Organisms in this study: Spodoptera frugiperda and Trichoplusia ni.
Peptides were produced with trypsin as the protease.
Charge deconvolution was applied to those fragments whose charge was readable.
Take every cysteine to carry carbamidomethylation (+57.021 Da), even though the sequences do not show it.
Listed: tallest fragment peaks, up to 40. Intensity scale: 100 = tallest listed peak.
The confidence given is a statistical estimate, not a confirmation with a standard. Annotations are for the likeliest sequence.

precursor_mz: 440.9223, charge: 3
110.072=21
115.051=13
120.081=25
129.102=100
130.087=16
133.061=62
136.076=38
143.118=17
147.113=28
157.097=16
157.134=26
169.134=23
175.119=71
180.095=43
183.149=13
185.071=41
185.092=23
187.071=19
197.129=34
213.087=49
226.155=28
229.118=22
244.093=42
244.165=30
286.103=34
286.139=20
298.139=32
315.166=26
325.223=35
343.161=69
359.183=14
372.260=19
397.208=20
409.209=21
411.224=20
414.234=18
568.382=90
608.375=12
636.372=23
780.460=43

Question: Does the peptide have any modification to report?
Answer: None to report.

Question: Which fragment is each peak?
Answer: y1 +K 147.113, y2 +P 244.165, y3 +K 372.260, y5 +PV 568.382, y7 +PD 780.460, b2 +VG 157.097, b4 +GE 343.161, y1-NH3 130.087, y2-H2O 226.155, a2 129.102, a4 315.166, internal GGE 244.093, internal GEV 286.139, internal PVK 325.223, internal VPDP 409.209, internal VVPD 411.224

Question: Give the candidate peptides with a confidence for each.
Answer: VGGEVVPDPVKPK
Match probability: 99%